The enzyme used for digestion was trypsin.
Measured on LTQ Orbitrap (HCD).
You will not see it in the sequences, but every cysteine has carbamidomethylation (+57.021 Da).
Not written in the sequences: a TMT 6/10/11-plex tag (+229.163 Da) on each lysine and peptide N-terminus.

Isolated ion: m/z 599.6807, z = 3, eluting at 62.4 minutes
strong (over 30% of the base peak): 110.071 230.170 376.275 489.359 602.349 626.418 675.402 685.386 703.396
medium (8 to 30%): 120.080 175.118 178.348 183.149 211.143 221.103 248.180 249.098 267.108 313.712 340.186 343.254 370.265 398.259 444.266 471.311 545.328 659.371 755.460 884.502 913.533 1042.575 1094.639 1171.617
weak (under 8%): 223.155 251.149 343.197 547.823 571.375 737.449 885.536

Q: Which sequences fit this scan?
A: PAFGTPLEEHLK (99%)

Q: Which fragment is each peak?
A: {"110.071": "immonium H", "120.080": "immonium F", "183.149": "internal-PL-CO", "211.143": "internal-PL", "223.155": "internal-HL-CO", "230.170": "cleaved tag", "249.098": "internal-EH-H2O", "251.149": "internal-HL", "267.108": "internal-EH", "313.712": "y3++", "340.186": "internal-PLE", "370.265": "a2", "376.275": "y1", "398.259": "b2", "489.359": "y2", "545.328": "b3", "547.823": "y7++", "602.349": "b4", "626.418": "y3", "675.402": "a5", "685.386": "b5-H2O", "703.396": "b5", "737.449": "y4-H2O", "755.460": "y4", "884.502": "y5", "885.536": "a7", "913.533": "b7", "1042.575": "b8", "1094.639": "y7", "1171.617": "b9"}

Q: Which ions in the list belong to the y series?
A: y1, y2, y3, y4, y5 and y7.

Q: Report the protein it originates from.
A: Rho GTPase-activating protein 17 (ARHGAP17, Q68EM7, Homo sapiens), residues 248 to 259; number of other genes with the same peptide: 1.